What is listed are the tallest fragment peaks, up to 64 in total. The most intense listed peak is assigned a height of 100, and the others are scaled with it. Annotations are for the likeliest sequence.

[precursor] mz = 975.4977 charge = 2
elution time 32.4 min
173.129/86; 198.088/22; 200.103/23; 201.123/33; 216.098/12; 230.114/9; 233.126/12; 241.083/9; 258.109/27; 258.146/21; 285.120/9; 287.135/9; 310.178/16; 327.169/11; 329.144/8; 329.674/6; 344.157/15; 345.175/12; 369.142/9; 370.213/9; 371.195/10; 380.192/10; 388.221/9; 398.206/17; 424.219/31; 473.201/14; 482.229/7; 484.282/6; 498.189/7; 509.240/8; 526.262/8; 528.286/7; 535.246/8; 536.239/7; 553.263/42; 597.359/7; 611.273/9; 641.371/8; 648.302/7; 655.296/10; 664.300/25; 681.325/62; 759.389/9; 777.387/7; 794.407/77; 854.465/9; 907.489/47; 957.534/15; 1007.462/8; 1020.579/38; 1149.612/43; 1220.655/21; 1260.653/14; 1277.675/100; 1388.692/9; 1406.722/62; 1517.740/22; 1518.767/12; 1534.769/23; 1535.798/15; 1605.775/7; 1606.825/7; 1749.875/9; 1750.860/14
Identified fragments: 173.13 = a2; 198.09 = internal GSA-H2O; 200.10 = internal AQ; 201.12 = b2; 216.10 = internal GSA; 230.11 = internal QE-CO; 258.11 = internal QE; 258.15 = b3; 287.14 = internal SAQ; 310.18 = y2; 327.17 = b4-H2O; 329.14 = internal AQE; 344.16 = internal GSAQ; 345.18 = b4; 371.20 = internal LQE; 398.21 = b5-H2O; 424.22 = y3; 526.26 = b6-H2O; 535.25 = y4-H2O; 536.24 = y4-NH3; 553.26 = y4; 655.30 = b7-H2O; 664.30 = y5-NH3; 681.33 = y5; 759.39 = y13-NH3(2+); 777.39 = y6-NH3; 794.41 = y6; 907.49 = y7; 1020.58 = y8; 1149.61 = y9; 1220.66 = y10; 1260.65 = y11-NH3; 1277.68 = y11; 1388.69 = y12-H2O; 1406.72 = y12; 1517.74 = y13-NH3; 1534.77 = y13; 1749.88 = y16
Interpretation: SIGSAQEGAELLLQENYK (prob. 99%)
Modifications: none; Chemical formula: C84H136N22O31; Theoretical neutral mass: 1948.9742 Da; Precursor mass error: +3.4 ppm; Share of listed intensity explained: 81%; Cleavages seen: 15 of 17; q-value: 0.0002; Neutral mass: 1948.981 Da; Specificity: one end was not made by the enzyme

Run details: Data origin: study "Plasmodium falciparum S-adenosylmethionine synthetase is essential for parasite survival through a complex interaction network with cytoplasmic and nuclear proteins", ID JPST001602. Enzyme: trypsin. Fragmentation type: HCD.